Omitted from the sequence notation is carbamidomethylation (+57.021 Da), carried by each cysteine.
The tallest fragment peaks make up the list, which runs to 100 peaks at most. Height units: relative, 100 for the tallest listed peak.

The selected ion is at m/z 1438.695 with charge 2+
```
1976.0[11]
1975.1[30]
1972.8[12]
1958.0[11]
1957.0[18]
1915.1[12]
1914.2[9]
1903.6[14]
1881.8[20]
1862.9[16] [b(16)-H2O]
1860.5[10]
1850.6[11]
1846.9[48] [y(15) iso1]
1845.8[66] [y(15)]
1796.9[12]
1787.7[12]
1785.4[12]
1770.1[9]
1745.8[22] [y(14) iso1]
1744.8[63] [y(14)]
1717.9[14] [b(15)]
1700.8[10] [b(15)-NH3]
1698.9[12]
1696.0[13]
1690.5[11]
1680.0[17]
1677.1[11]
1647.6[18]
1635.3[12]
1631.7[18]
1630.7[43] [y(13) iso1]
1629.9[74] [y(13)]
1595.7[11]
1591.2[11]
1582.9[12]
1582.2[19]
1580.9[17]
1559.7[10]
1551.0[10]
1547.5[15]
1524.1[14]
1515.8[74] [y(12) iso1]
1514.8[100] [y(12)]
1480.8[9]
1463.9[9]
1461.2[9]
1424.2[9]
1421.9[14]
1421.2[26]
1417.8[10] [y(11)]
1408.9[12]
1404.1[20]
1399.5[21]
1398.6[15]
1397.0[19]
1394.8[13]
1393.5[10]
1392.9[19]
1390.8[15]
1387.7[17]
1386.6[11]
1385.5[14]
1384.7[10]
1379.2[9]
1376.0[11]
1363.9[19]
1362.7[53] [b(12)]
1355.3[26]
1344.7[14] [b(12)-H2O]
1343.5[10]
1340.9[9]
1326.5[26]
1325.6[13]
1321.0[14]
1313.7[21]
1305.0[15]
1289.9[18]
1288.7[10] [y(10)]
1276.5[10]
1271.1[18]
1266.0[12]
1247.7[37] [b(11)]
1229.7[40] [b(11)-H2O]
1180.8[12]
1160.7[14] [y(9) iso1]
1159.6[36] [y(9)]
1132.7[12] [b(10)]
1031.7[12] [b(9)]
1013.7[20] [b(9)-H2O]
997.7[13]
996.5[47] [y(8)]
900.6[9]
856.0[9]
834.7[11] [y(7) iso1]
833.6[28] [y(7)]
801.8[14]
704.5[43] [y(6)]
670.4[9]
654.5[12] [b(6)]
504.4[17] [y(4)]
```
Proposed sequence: ILSQVLFTETDDPEEYYESLSELR [0.99]
PTMs: none | Formula: C128H194N28O47 | Intensity explained: 49% | Bond coverage: 12 of 23 | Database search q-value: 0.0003 | From protein: Junction-mediating and -regulatory protein (Jmy, Q9QXM1) | Location: 295-318 | Species: Mus musculus | Observed mass: 2875.375 Da | Residues whose order the peaks leave open: I1-L6, F7-E9, S19-L20, S21-R24

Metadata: The sample was obtained from Mus musculus. Proteolysis was carried out with trypsin. The instrument in this experiment was LTQ Orbitrap; ions were fragmented by CID. Fragment masses are of low resolution, good to about 0.5 m/z.